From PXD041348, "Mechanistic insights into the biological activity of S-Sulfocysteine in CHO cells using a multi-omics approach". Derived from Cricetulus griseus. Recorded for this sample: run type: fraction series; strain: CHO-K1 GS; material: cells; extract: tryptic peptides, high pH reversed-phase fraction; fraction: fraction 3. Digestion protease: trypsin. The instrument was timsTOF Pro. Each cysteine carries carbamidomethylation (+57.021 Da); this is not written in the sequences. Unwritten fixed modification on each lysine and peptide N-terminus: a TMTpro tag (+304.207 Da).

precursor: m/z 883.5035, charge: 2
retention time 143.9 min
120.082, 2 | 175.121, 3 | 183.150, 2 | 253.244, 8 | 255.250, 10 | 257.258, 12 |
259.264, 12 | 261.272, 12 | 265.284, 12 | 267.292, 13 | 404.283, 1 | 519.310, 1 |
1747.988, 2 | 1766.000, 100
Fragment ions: y1+ at 175.121, b1+ at 404.283, b2+ at 519.310, p+ at 1766.000, immonium F at 120.082
First choice: VDTGTFPITEIIR [90%]
Formula: C74[13C]7H133N17[15N]2O24; Calculated monoisotopic mass: 1764.9946 Da; Intensity explained: 56%; Neutral mass: 1764.992 Da; Order taken from the database: T3-I12